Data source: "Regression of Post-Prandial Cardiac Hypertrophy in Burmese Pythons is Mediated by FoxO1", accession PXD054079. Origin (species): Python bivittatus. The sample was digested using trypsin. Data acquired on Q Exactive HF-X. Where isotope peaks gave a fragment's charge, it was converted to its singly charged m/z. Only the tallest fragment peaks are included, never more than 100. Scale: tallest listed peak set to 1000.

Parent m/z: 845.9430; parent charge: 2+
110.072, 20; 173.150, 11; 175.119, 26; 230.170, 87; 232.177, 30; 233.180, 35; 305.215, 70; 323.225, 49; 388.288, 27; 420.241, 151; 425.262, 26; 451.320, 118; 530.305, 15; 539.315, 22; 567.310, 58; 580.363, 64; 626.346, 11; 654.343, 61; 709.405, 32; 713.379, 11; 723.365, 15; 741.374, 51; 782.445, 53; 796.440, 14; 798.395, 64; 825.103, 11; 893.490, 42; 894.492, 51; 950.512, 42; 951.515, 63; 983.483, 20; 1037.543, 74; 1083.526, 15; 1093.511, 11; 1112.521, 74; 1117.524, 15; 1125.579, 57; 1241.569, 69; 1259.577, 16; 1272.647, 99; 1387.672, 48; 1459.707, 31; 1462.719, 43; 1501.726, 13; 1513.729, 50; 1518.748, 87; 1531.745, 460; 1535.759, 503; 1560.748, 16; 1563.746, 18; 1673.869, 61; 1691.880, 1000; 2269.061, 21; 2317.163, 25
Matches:
  (+304.21)-DFSSGPSEEK(+304.21) (confidence 99%)
Precursor error: +0.5 ppm; Matched intensity: 22%; Backbone bonds with an ion: 9 of 9
Assignments: 451.320 = y1, 580.363 = y2, 709.405 = y3, 796.440 = y4, 893.490 = y5, 950.512 = y6, 1037.543 = y7, 420.241 = b1, 567.310 = b2, 654.343 = b3, 741.374 = b4, 798.395 = b5, 723.365 = b4-H2O, 1093.511 = b8-H2O, 539.315 = a2, 626.346 = a3, 713.379 = a4, 305.215 = tag ion